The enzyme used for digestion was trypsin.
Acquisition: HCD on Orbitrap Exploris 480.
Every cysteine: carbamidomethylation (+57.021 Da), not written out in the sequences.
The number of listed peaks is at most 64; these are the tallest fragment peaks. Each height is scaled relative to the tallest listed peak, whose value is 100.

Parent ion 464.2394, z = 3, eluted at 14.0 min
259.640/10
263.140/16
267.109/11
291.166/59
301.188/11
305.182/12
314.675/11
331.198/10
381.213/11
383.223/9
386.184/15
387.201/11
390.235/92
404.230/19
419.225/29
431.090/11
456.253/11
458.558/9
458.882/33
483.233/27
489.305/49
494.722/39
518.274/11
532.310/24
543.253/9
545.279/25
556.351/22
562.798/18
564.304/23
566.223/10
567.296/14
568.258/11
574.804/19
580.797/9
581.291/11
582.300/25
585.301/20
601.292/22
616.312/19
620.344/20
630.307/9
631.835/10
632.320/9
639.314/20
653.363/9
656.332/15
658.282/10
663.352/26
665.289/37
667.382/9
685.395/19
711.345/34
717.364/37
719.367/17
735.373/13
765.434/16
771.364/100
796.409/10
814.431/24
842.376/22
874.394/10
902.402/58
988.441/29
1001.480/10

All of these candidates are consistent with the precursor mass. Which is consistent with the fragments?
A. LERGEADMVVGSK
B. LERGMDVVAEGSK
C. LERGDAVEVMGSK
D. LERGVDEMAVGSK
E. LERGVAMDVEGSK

Answer: A

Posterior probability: 99%
Identified fragments: 291.17: y3 +GSK, 390.24: y4 +V, 489.31: y5 +V, 620.34: y6 +M, 735.37: y7 +D, 639.31: y12^2, 456.25: b4, 585.30: b5 +E, 656.33: b6 +A, 771.36: b7 +D, 386.18: b7^2, 902.40: b8 +M, 1001.48: b9 +V, 717.36: y7-H2O, 630.31: y12-H2O^2, 567.30: b5-H2O, 458.56: precursor-NH3^3
Probably co-isolated: KGAFPDEEHSFK (3+), giving 381.21: y3, 404.23: b4, 518.27: y4, 616.31: b6, 874.39: b8, 988.44: y8